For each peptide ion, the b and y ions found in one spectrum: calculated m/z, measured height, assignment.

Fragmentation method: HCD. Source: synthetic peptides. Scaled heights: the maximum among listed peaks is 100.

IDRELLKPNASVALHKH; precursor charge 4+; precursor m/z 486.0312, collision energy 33
156.0768 [100] = y1 / 211.1190 [20] = y3^2 / 267.6610 [14] = y4^2 / 284.1717 [25] = y2 / 303.1795 [16] = y5^2 / 314.1767 [2] = b5^2 / 352.7137 [4] = y6^2 / 358.5332 [31] = y10^3
384.2242 [2] = b10^3 / 385.2194 [10] = b3 / 396.2298 [5] = y7^2 / 401.2315 [5] = y11^3 / 413.2348 [3] = b11^3 / 421.2306 [45] = y3 / 431.7483 [7] = y8^2 / 434.7662 [2] = b7^2
483.2926 [6] = b8^2 / 488.7698 [12] = y9^2 / 514.2620 [13] = b4 / 534.3147 [26] = y4 / 537.2961 [47] = y10^2 / 540.3140 [7] = b9^2 / 553.3176 [3] = b15^3 / 575.8326 [22] = b10^2
596.0160 [17] = b16^3 / 601.3436 [6] = y11^2 / 605.3518 [43] = y5 / 610.0111 [5] = y16^3 / 619.3486 [27] = b11^2 / 627.3461 [42] = b5 / 668.8828 [13] = b12^2 / 704.4202 [15] = y6
714.4277 [2] = y13^2 / 740.4301 [80] = b6 / 760.9434 [3] = b14^2 / 791.4523 [10] = y7 / 829.4728 [2] = b15^2 / 862.4894 [6] = y8 / 868.5251 [33] = b7 / 976.5323 [5] = y9
1073.5851 [1] = y10

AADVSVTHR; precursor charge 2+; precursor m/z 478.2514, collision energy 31
143.0815 [22] = b2 / 175.1190 [10] = y1 / 258.1085 [52] = b3 / 407.2143 [15] = y7^2 / 413.2256 [24] = y3 / 442.7329 [11] = y8^2 / 512.2939 [22] = y4 / 599.3260 [100] = y5
698.3944 [27] = y6 / 813.4213 [46] = y7

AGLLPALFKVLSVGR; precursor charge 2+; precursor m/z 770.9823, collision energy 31
175.1190 [2] = y1 / 232.1404 [2] = y2 / 242.1499 [75] = b3 / 331.2088 [2] = y3 / 355.2340 [11] = b4 / 418.2408 [6] = y4 / 452.2867 [2] = b5 / 509.8240 [4] = y9^2
523.3239 [5] = b6 / 531.3250 [8] = y5 / 545.3426 [2] = y10^2 / 593.8690 [100] = y11^2 / 630.3933 [11] = y6 / 636.4079 [3] = b7 / 650.4110 [18] = y12^2 / 706.9530 [2] = y13^2
735.4637 [2] = y14^2 / 758.4883 [13] = y7 / 783.4763 [1] = b8 / 905.5567 [20] = y8 / 1010.6397 [1] = b10 / 1018.6407 [8] = y9 / 1089.6779 [7] = y10 / 1186.7307 [94] = y11
1299.8147 [3] = y12

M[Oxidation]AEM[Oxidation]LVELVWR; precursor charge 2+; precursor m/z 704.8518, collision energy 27
175.1190 [17] = y1 / 219.0798 [56] = b2 / 348.1224 [42] = b3 / 361.1983 [62] = y2 / 460.2667 [37] = y3 / 495.1578 [23] = b4 / 531.2943 [5] = y8^2 / 573.3508 [38] = y4
595.8156 [5] = y9^2 / 608.2418 [23] = b5 / 631.3341 [2] = y10^2 / 702.3933 [100] = y5 / 707.3102 [19] = b6 / 801.4617 [87] = y6 / 836.3528 [9] = b7 / 914.5458 [51] = y7
949.4369 [10] = b8 / 1048.5054 [8] = b9 / 1061.5812 [49] = y8 / 1190.6238 [33] = y9 / 1234.5846 [1] = b10 / 1261.6609 [10] = y10

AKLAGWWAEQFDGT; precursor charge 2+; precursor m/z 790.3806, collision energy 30
120.0655 [38] = y1 / 177.0870 [38] = y2 / 200.1394 [46] = b2 / 292.1139 [12] = y3 / 313.2234 [42] = b3 / 384.2605 [38] = b4 / 439.1823 [31] = y4 / 441.2820 [19] = b5
442.7425 [8] = b8^2 / 507.2638 [15] = b9^2 / 567.2409 [23] = y5 / 571.2931 [12] = b10^2 / 627.3613 [100] = b6 / 702.3408 [4] = b12^2 / 813.4406 [77] = b7 / 884.4777 [58] = b8
953.4000 [12] = y8 / 1013.5203 [58] = b9 / 1141.5789 [62] = b10 / 1288.6473 [19] = b11 / 1403.6743 [19] = b12

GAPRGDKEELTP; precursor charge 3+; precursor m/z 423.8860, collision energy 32
116.0706 [100] = y1 / 129.0659 [10] = b2 / 217.1183 [5] = y2 / 341.6852 [2] = b7^2 / 382.2197 [2] = b4 / 406.2065 [5] = b8^2 / 470.7278 [9] = b9^2 / 527.2698 [5] = b10^2
554.2681 [10] = b6 / 571.2960 [8] = y10^2 / 577.7936 [2] = b11^2 / 682.3631 [6] = b7 / 811.4057 [4] = b8 / 940.4483 [4] = b9

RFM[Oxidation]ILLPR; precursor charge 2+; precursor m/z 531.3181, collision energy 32
175.1190 [70] = y1 / 272.1717 [41] = y2 / 304.1768 [5] = b2 / 339.1938 [5] = b5^2 / 385.2558 [12] = y3 / 451.2122 [5] = b3 / 453.2675 [3] = y7^2 / 498.3398 [20] = y4
564.2963 [24] = b4 / 611.4239 [23] = y5 / 677.3803 [27] = b5 / 758.4593 [5] = y6 / 790.4644 [100] = b6 / 887.5172 [17] = b7 / 905.5277 [30] = y7

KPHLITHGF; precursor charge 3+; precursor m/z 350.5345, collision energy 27
166.0863 [36] = y1 / 223.1077 [33] = y2 / 226.1550 [31] = b2 / 344.1949 [10] = y6^2 / 360.1666 [48] = y3 / 363.2139 [27] = b3 / 412.7243 [90] = y7^2 / 461.2507 [100] = y8^2
476.2980 [5] = b4 / 574.2984 [49] = y5 / 687.3824 [62] = y6 / 690.4297 [3] = b6 / 824.4413 [13] = y7

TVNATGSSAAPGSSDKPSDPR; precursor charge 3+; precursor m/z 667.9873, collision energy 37
175.1190 [7] = y1 / 201.1234 [9] = b2 / 272.1717 [100] = y2 / 315.1663 [7] = b3 / 571.2834 [3] = y5 / 571.7755 [1] = y11^2 / 699.3784 [4] = y6 / 1142.5437 [8] = y11
1213.5808 [1] = y12

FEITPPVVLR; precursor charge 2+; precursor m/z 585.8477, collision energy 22
277.1183 [70] = b2 / 340.7263 [34] = y6^2 / 387.2714 [1] = y3 / 390.2024 [24] = b3 / 391.2502 [3] = y7^2 / 447.7922 [7] = y8^2 / 491.2500 [35] = b4 / 512.3135 [2] = y9^2
583.3926 [5] = y5 / 588.3028 [1] = b5 / 680.4454 [100] = y6 / 781.4930 [58] = y7 / 894.5771 [52] = y8 / 1023.6197 [2] = y9